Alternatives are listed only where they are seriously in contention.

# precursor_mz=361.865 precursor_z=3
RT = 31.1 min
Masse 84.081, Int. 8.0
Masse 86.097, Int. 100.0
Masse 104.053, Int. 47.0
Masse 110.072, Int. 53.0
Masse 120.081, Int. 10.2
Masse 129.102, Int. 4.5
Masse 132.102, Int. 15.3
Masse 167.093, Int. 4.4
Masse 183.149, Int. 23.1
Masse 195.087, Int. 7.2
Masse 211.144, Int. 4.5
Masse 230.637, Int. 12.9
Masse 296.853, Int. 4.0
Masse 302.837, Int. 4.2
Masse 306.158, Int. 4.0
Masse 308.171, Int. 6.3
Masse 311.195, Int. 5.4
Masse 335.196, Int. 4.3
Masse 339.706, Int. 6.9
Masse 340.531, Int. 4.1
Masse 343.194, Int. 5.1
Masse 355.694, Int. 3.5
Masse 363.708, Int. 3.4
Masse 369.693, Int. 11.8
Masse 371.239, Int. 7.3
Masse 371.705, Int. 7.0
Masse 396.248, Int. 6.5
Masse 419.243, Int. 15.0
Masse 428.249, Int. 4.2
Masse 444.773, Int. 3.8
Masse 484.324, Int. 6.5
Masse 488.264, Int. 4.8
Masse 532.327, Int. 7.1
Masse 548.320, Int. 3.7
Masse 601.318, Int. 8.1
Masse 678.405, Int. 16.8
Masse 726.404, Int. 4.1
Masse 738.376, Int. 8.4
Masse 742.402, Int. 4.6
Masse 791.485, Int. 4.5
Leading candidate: M(ox)PLGHIMRL
Probability correct: 75%
Other possibilities: MPLGHIM(ox)RL (confidence 10%); MPLGH(ox)IMRL (confidence 10%)
Species: Homo sapiens; Observed mass: 1082.573 Da
Labelled peaks (top candidate):
| m/z | ion |
|---|---|
| 132.10 | y1 |
| 419.24 | y3 |
| 532.33 | y4 |
| 335.20 | y5^2 |
| 726.40 | y6 |
| 363.71 | y6^2 |
| 488.26 | b5-CH4SO |
| 340.53 | p-CH4SO^3 |
| 167.09 | int(GH-CO) |
| 183.15 | int(PL-CO) |
| 195.09 | int(GH) |
| 211.14 | int(PL) |
| 308.17 | int(LGH) |
| 86.10 | L/I immonium |
| 104.05 | M immonium |
| 110.07 | H immonium |

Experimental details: This sample is of Homo sapiens origin. Recorded for this sample: material: kidney tumour tissue; clinical group: renal cell carcinoma; extract: HLA class I immunopeptides (W6/32 immunoprecipitation); fraction: 6. Sample preparation did not include digestion with a protease. Measurements were performed with Q Exactive HF as the instrument.